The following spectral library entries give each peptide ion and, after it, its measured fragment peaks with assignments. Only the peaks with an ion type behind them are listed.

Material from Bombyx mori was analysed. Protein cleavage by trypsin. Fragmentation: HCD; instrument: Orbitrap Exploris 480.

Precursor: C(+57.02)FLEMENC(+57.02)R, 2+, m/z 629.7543
133.043: 20 a1+
175.119: 63 y1+
280.110: 100 a2+
308.108: 45 b2+
421.191: 17 b3+
449.194: 13 y3+
550.231: 9 b4+
578.233: 17 y4+
709.278: 47 y5+
820.304: 10 y6-H2O+
838.320: 67 y6+
951.406: 79 y7+
Reliability: 99%